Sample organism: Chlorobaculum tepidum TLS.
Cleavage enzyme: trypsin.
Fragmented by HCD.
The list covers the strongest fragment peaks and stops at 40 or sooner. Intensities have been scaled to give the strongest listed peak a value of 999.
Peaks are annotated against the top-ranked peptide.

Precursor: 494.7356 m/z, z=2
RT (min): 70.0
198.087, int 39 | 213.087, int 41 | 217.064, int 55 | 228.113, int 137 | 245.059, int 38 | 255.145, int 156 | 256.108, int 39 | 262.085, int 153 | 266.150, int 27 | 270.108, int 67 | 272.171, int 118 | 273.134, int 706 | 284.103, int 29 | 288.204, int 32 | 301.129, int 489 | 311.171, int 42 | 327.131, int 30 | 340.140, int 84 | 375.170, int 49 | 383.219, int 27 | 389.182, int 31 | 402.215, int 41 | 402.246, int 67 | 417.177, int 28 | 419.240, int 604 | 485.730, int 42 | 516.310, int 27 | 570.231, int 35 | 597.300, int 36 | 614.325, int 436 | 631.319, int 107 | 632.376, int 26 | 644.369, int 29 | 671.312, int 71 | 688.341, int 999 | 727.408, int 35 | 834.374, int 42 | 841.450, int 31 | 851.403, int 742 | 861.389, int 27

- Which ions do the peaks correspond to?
  213.087 → int PD
255.145 → y(2)-NH3
270.108 → int GPD
272.171 → y(2)
273.134 → a(2)
301.129 → b(2)
340.140 → b(3)-H2O
402.215 → y(3)-NH3
417.177 → int GPDF
419.240 → y(3)
485.730 → precursor-H2O²⁺
570.231 → b(5)
631.319 → y(5)
671.312 → y(6)-NH3
688.341 → y(6)
834.374 → y(7)-NH3
851.403 → y(7)

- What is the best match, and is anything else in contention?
  HYGPDFPR (confidence 0.99)
Another precursor seems to contribute: M(ox)NIPDNLR, charge 2, m/z 494.75; its peaks: b(2) 262.085, y(2) 288.204, b(3) 375.170, y(3) 402.246, y(5) 614.325, y(6) 727.408, y(7) 841.450